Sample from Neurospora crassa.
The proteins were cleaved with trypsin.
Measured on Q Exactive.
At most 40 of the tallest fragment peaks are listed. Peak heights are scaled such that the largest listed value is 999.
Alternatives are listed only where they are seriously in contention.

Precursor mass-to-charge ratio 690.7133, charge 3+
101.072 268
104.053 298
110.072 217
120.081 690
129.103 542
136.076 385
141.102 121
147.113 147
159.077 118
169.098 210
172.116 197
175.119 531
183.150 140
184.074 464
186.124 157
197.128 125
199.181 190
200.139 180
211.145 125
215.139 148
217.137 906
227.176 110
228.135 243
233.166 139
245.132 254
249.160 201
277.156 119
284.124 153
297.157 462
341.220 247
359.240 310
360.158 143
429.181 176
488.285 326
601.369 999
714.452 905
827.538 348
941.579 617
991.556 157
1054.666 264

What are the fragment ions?
175.119 is y1+ +R, 359.240 is y3+ +AL, 488.285 is y4+ +E, 601.369 is y5+ +I, 714.452 is y6+ +I, 827.538 is y7+ +L, 941.579 is y8+ +N, 1054.666 is y9+ +I, 245.132 is b2+ +MI, 360.158 is b3+ +D, 429.181 is b4-H2O+, 217.137 is a2+, 141.102 is int PA-CO, 169.098 is int PA, 199.181 is int LI-CO, 200.139 is int IN-CO, 227.176 is int LI, 228.135 is int IN, 297.157 is int PAQ, 341.220 is int INL, 101.072 is Q immonium, 104.053 is M immonium

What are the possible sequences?
#1 MIDSVSSPAQINLIIEALR, high